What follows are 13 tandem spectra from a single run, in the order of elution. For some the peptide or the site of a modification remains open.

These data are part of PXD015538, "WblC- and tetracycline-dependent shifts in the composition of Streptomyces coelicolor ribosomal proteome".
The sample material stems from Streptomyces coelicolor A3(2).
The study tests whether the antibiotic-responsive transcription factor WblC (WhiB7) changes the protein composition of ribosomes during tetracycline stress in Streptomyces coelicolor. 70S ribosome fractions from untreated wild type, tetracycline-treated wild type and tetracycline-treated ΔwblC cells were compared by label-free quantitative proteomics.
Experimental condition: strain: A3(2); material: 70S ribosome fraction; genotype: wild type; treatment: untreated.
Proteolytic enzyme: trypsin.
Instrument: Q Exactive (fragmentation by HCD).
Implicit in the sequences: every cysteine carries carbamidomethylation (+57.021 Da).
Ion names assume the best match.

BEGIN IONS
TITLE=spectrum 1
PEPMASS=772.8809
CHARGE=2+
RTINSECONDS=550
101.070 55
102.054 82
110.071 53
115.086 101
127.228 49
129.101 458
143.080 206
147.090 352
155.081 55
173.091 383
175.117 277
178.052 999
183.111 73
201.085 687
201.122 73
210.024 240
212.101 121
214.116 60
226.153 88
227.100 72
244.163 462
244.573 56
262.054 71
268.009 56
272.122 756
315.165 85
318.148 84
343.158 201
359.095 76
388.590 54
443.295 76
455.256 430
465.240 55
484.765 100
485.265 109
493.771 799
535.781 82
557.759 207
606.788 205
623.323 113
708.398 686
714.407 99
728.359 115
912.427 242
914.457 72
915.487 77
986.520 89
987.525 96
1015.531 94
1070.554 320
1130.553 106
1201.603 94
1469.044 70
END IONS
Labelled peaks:
- y2, 244.16
- y4, 443.30
- y7, 714.41
- y10, 1015.53
- y11, 1130.55
- y12, 1201.60
- b2, 201.09
- b3, 272.12
- b4, 343.16
- y1-H2O, 129.10
- y2-H2O, 226.15
- a2, 173.09
- a4, 315.17
- internal AAA, 214.12
- immonium E, 102.05
Peptide call: AEAAADTAEAAEAKPK as its M+1 isotope (very strong)

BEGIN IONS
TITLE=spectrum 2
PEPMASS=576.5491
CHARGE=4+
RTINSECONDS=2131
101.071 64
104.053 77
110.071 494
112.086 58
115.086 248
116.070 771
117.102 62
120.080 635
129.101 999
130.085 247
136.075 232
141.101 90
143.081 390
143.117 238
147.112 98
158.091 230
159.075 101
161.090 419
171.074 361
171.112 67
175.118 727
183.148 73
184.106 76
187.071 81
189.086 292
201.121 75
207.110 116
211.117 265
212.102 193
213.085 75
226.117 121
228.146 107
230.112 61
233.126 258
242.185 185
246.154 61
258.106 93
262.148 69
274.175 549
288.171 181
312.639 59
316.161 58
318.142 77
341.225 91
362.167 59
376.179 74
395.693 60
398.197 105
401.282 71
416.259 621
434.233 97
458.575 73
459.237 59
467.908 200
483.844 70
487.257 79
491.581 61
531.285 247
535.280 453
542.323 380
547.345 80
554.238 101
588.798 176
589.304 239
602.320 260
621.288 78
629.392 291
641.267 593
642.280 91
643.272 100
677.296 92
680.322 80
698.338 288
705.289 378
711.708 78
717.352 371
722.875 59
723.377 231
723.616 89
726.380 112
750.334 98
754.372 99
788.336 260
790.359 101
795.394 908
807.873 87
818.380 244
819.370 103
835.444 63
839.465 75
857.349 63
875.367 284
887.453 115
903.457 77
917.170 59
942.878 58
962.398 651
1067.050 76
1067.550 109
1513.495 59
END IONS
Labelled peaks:
- y1, 175.12
- y2, 246.15
- y4, 416.26
- y5, 531.29
- y6, 602.32
- y7, 717.35
- y15²⁺, 807.87
- b2, 228.15
- b3, 341.23
- b5²⁺, 288.17
- b10²⁺, 588.80
- b12³⁺, 467.91
- b13³⁺, 491.58
- y1-NH3, 158.09
- b2-NH3, 211.12
- b8-H2O, 887.45
- immonium Q, 101.07
- immonium H, 110.07
- immonium R-NH3, 112.09
- b10²⁺ M+1, 589.30
Peptide call: ARLPHLCGRDPQALDADGIAR as its M+1 isotope (very strong)

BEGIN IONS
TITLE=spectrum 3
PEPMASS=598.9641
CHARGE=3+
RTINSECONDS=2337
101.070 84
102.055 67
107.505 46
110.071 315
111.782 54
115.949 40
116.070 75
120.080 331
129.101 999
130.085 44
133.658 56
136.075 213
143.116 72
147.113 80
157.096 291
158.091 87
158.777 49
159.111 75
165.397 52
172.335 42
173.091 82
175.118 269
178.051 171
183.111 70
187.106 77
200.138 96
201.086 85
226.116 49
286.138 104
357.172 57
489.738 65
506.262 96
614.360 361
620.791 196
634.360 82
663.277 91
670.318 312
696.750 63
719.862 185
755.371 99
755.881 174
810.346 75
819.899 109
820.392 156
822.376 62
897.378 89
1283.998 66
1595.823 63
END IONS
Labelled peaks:
- y1, 175.12
- y8, 822.38
- y9²⁺, 489.74
- y11²⁺, 620.79
- y12²⁺, 670.32
- y13²⁺, 719.86
- y14²⁺, 755.37
- y15²⁺, 819.90
- b2, 157.10
- b3, 286.14
- b4, 357.17
- y1-NH3, 158.09
- a2, 129.10
- internal EA-CO, 173.09
- internal EA, 201.09
- immonium Q, 101.07
- immonium E, 102.06
- immonium F, 120.08
- immonium Y, 136.08
Peptide call: GVEAVVFDRGGNQYAGR (very strong)

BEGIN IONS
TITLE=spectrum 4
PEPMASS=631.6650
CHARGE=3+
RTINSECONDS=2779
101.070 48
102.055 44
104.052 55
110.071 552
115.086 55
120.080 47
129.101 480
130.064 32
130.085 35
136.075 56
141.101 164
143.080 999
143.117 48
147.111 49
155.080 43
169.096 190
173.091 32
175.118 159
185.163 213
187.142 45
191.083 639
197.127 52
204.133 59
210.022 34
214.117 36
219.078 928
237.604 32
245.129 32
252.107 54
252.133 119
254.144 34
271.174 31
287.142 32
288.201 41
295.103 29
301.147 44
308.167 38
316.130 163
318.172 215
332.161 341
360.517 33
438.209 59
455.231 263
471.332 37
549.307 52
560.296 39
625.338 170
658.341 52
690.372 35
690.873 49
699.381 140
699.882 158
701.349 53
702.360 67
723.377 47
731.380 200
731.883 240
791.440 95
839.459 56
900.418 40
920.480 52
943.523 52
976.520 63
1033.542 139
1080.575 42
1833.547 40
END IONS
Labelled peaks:
- y1, 147.11
- y2, 204.13
- y3, 318.17
- y4, 455.23
- y6, 625.34
- y8, 839.46
- y9, 976.52
- y10, 1033.54
- y14²⁺, 731.38
- b2, 219.08
- b3, 332.16
- y1-H2O, 129.10
- y1-NH3, 130.09
- y3-NH3, 301.15
- y4-NH3, 438.21
- y14-CH4SO²⁺, 699.38
- a2, 191.08
- internal PA-CO, 141.10
- internal PA, 169.10
- internal VP, 197.13
- internal MI, 245.13
- internal HN, 252.11
- internal LGH, 308.17
- internal PAM(+15.99), 316.13
- immonium M, 104.05
- immonium H, 110.07
- y14-CH4SO²⁺ M+1, 699.88
- y14²⁺ M+1, 731.88
Peptide call: SMIVPAM(+15.99)LGHTIAVHNGK as its M+1 isotope (very strong)

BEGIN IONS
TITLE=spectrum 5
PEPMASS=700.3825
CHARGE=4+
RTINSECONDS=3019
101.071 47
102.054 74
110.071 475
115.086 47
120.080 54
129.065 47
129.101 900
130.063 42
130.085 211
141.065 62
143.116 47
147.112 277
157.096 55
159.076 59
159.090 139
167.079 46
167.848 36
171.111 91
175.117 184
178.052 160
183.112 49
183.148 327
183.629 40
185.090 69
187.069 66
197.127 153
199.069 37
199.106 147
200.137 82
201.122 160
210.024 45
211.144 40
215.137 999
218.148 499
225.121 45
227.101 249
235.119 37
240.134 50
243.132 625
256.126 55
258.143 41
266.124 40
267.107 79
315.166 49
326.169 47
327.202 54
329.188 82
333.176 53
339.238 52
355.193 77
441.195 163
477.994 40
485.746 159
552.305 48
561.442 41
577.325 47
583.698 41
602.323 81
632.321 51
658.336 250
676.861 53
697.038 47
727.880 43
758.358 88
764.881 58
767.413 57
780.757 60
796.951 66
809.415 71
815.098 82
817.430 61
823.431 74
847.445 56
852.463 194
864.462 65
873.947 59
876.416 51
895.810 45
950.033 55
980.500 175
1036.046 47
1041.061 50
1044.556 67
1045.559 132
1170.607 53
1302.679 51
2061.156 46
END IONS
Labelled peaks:
- y1, 147.11
- y2, 218.15
- y3, 333.18
- y6, 658.34
- y14²⁺, 809.42
- y18²⁺, 980.50
- y19²⁺, 1044.56
- y24³⁺, 852.46
- b2, 243.13
- y1-H2O, 129.10
- y1-NH3, 130.09
- y2-H2O, 200.14
- y2-NH3, 201.12
- y3-H2O, 315.17
- y19-NH3²⁺, 1036.05
- b2-H2O, 225.12
- a2, 215.14
- internal GA-CO, 101.07
- internal GA, 129.07
- internal LG-CO, 143.12
- internal SP-CO, 157.10
- internal DA-CO, 159.08
- internal SP-H2O, 167.08
- internal LG, 171.11
- internal PI-CO, 183.15
- internal SP, 185.09
- internal DA, 187.07
- internal PE-CO, 199.11
- internal PI, 211.14
- internal PE, 227.10
- internal HP, 235.12
- internal LGS-H2O, 240.13
- internal LGS, 258.14
- internal GAH, 266.12
- internal HE, 267.11
- internal PEV, 326.17
- internal PIK, 339.24
- internal LGSP, 355.19
- internal PEVD, 441.20
- immonium E, 102.05
- immonium H, 110.07
Peptide call: IELGSPIKTLGAHETSVRLHPEVDAK as its M+1 isotope (strong)

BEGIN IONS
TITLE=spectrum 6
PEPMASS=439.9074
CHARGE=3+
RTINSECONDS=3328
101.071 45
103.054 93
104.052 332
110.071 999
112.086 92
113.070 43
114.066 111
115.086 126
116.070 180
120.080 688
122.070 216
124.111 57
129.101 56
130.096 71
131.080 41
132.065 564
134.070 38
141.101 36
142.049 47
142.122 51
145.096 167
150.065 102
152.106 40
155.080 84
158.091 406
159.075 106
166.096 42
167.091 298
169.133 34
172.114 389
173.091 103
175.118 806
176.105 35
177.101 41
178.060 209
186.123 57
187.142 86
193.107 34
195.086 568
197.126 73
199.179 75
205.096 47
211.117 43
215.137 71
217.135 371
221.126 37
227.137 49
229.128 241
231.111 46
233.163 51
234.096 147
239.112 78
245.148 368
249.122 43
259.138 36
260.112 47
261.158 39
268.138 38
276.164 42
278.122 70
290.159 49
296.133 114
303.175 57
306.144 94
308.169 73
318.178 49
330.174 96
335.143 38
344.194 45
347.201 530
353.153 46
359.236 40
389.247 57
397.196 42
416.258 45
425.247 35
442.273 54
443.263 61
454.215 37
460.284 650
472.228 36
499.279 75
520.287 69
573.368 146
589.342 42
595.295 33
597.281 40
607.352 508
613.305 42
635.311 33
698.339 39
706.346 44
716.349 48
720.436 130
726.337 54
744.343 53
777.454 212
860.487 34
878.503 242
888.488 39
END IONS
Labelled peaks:
- y1, 175.12
- y3, 347.20
- y4, 460.28
- y5, 573.37
- y6, 720.44
- y7, 777.45
- y8, 878.50
- b6, 597.28
- b7, 744.34
- y1-NH3, 158.09
- y2-NH3, 229.13
- y3-NH3, 330.17
- y4-H2O, 442.27
- y4-NH3, 443.26
- y8-H2O, 860.49
- y9-H2O²⁺, 499.28
- b7-H2O, 726.34
- a2, 217.14
- a7, 716.35
- internal TG-CO, 131.08
- internal TA-CO, 145.10
- internal TA-H2O, 155.08
- internal TG, 159.08
- internal GH-CO, 167.09
- internal TA, 173.09
- internal GF-CO, 177.10
- internal LT-CO, 187.14
- internal GH, 195.09
- internal LT-H2O, 197.13
- internal GF, 205.10
- internal HT-CO, 211.12
- internal LT, 215.14
- internal FL-CO, 233.16
- internal HT, 239.11
- internal FL, 261.16
- internal GHT-H2O, 278.12
- internal GHT, 296.13
- internal TGF, 306.14
- internal IGH, 308.17
- internal GFL, 318.18
- internal GHTG, 353.15
- immonium M, 104.05
- immonium H, 110.07
- immonium R-NH3, 112.09
- immonium F, 120.08
Peptide call: MIGHTGFLLTAR as its M+1 isotope (very strong)

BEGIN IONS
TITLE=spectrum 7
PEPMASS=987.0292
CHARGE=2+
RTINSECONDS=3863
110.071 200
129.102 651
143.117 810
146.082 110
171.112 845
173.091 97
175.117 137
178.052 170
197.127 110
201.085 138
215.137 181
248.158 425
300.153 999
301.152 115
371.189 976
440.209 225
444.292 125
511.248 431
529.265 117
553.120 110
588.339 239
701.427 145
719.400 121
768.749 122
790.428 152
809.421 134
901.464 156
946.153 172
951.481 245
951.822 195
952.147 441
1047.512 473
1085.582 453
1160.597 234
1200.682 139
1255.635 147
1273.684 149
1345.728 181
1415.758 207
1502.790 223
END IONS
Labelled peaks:
- y2, 248.16
- y6, 719.40
- y7, 790.43
- y9, 1047.51
- y10, 1160.60
- y11, 1273.68
- y13, 1415.76
- y14, 1502.79
- y17²⁺, 901.46
- b2, 171.11
- b3, 300.15
- b4, 371.19
- y1-H2O, 129.10
- a2, 143.12
- internal EA-CO, 173.09
- internal EA, 201.09
Peptide call: AVEAVSAALLEQAKDVETK as its M+1 isotope (very strong)

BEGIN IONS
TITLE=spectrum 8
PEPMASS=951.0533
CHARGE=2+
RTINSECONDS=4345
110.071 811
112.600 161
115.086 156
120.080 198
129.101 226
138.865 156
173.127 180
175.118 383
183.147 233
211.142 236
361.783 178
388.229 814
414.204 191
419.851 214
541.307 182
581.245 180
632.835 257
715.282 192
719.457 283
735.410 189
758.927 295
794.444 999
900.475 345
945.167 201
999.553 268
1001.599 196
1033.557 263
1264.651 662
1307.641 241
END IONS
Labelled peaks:
- y1, 175.12
- y4, 388.23
- y9, 900.48
- y10, 999.55
- y12, 1264.65
- y12²⁺, 632.84
- y15²⁺, 794.44
- b9, 1001.60
- a2, 173.13
- internal IP-CO, 183.15
- internal IP, 211.14
- immonium H, 110.07
Peptide call: ISIPLIHQVVVAQN(+0.98)AAAR (moderate)

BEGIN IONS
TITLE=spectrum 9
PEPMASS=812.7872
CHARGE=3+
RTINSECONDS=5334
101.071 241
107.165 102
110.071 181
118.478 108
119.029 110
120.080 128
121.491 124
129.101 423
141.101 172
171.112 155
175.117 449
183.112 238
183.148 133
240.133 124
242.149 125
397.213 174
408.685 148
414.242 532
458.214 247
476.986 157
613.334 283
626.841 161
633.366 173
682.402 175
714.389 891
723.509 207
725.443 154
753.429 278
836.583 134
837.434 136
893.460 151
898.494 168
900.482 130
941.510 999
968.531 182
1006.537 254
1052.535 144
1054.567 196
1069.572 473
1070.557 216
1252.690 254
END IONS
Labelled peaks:
- y1, 175.12
- y4, 414.24
- y6, 613.33
- y7, 714.39
- y10, 941.51
- y11, 1069.57
- b2, 171.11
- b7, 753.43
- b8, 900.48
- b12, 1252.69
- b12²⁺, 626.84
- y4-NH3, 397.21
- y11-NH3, 1052.54
- internal PAA, 240.13
- internal IQ, 242.15
- internal PRFPLA, 682.40
- immonium Q, 101.07
- immonium F, 120.08
Peptide call: LGLTDPRFPLAAIQGAVTAQPAAR as its M+2 isotope (strong)

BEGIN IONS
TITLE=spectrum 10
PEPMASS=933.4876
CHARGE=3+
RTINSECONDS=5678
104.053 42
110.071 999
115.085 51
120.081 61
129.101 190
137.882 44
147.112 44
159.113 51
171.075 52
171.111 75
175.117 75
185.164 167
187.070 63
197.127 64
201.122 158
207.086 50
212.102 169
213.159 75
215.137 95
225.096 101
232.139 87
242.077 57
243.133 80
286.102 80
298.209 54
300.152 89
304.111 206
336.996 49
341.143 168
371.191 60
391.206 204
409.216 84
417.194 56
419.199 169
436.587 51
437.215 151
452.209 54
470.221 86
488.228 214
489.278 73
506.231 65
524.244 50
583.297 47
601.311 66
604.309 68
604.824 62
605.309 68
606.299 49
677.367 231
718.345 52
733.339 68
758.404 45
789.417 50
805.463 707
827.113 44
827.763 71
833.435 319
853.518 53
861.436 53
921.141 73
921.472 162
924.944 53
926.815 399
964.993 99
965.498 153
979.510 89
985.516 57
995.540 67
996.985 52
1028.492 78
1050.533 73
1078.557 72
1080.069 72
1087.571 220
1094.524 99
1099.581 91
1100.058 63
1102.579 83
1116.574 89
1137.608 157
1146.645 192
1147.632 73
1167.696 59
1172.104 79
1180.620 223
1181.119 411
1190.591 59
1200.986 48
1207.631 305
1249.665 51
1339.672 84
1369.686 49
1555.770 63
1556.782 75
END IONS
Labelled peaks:
- y1, 147.11
- y7, 805.46
- y10, 1146.65
- y20²⁺, 1087.57
- y22²⁺, 1180.62
- b2, 187.07
- b3, 300.15
- b4, 437.22
- b5, 524.24
- y1-H2O, 129.10
- y2-NH3, 201.12
- y19-NH3²⁺, 1050.53
- y20-H2O²⁺, 1078.56
- y22-NH3²⁺, 1172.10
- b4-H2O, 419.20
- b5-H2O, 506.23
- b6-H2O, 605.31
- a4, 409.22
- precursor-H2O³⁺, 926.82
- immonium H, 110.07
- immonium F, 120.08
- y22²⁺ M+1, 1181.12
Peptide call: EGIHSVGELVARSEADLLDIRNFGAK as its M+2 isotope (strong); EGIHSVGELVARSEADLLDIRN(+0.98)FGAK as its M+1 isotope (very weak)
A deamidated peptide is hard to tell from a heavier isotope of the unmodified one.

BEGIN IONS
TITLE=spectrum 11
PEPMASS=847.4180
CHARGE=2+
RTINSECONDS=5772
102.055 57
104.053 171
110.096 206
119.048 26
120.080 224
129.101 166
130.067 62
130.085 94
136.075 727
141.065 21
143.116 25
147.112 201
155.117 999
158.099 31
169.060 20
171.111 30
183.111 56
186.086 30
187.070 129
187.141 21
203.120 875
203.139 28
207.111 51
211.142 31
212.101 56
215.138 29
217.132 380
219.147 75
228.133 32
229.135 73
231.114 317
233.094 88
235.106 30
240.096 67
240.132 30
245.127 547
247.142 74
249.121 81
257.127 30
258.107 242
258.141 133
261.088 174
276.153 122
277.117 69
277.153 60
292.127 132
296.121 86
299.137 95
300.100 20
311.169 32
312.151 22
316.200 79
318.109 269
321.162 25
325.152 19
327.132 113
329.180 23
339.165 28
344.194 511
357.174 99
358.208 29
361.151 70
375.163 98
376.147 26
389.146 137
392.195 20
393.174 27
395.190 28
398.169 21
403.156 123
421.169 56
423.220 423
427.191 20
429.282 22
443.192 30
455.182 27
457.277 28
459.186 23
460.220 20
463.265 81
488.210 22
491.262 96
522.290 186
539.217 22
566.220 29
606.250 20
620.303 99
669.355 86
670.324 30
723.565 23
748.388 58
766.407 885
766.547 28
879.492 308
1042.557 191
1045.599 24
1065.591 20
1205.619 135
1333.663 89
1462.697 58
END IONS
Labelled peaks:
- y1, 147.11
- y2, 276.15
- y3, 423.22
- y4, 522.29
- y5, 669.36
- y6, 766.41
- y7, 879.49
- y8, 1042.56
- y9, 1205.62
- y11, 1333.66
- y12, 1462.70
- b2, 231.11
- b5, 488.21
- y1-H2O, 129.10
- y1-NH3, 130.09
- y2-H2O, 258.14
- y6-H2O, 748.39
- a2, 203.12
- a5, 460.22
- internal EG-H2O, 169.06
- internal EG, 187.07
- internal AY-CO, 207.11
- internal LP, 211.14
- internal PF-CO, 217.13
- internal FV-CO, 219.15
- internal ME-CO, 233.09
- internal AY, 235.11
- internal EGA-H2O, 240.10
- internal PF, 245.13
- internal FV, 247.14
- internal FE-CO, 249.12
- internal EGA, 258.11
- internal ME, 261.09
- internal FE, 277.12
- internal YL, 277.15
- internal GAY, 292.13
- internal YY-CO, 299.14
- internal MEG-H2O, 300.10
- internal MEG, 318.11
- internal YY, 327.13
- internal PFV, 344.19
- internal LPF, 358.21
- internal MEGA, 389.15
- internal AYY, 398.17
- internal EGAY, 421.17
- internal LPFV, 457.28
- internal PFVF, 491.26
- internal PFVFE, 620.30
- immonium E, 102.06
- immonium M, 104.05
- immonium F, 120.08
- immonium Y, 136.08
Peptide call: VMEGAYYLPFVFEK as its M+1 isotope (very strong)

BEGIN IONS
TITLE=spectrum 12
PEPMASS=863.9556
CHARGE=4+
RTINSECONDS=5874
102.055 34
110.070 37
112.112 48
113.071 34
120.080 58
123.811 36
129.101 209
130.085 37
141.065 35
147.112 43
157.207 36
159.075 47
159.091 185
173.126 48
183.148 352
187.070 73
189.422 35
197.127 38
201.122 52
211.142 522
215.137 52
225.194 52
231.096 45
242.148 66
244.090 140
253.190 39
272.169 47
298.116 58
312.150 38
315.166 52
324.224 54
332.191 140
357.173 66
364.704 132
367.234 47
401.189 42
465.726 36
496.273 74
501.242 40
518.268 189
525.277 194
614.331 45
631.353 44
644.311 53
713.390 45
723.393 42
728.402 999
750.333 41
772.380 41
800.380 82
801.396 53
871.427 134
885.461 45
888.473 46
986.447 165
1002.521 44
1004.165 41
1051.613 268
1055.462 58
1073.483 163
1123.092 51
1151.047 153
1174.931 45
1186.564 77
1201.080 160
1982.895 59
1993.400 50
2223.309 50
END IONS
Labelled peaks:
- y1, 147.11
- y3, 332.19
- y4, 518.27
- y5, 631.35
- y6, 728.40
- y6²⁺, 364.70
- y9, 1051.61
- b2, 187.07
- b8, 800.38
- b9, 871.43
- b10, 986.45
- b11, 1073.48
- b12, 1186.56
- b13²⁺, 644.31
- b22²⁺, 1151.05
- y1-H2O, 129.10
- y1-NH3, 130.09
- y3-NH3, 315.17
- y4-NH3, 501.24
- y5-NH3, 614.33
- b11-H2O, 1055.46
- a2, 159.08
- internal LS-CO, 173.13
- internal PL-CO, 183.15
- internal VP, 197.13
- internal LS, 201.12
- internal PL, 211.14
- internal LT, 215.14
- internal TE, 231.10
- internal IQ, 242.15
- internal QD, 244.09
- internal DVP, 312.15
- internal PLI, 324.22
- internal IQD, 357.17
- internal PLWQ, 525.28
- immonium E, 102.06
- immonium W, 159.09
Peptide call: GEADRLSAADSLTEIQDITAKDVPLIPLWQGK as its M+2 isotope (strong)

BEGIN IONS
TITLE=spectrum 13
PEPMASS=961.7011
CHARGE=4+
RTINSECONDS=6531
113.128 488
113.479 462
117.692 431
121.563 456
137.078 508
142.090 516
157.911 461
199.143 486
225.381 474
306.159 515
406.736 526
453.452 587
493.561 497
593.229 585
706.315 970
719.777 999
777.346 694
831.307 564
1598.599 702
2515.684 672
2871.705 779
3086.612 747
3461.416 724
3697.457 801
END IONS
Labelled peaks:
- y2, 306.16
- y5, 593.23
- y6, 706.32
- y7, 777.35
- b2, 199.14
Peptide call: VVEGQVTDDVDYLTADEEDRFVIAQANAALGDDMR as its M+3 isotope (weak)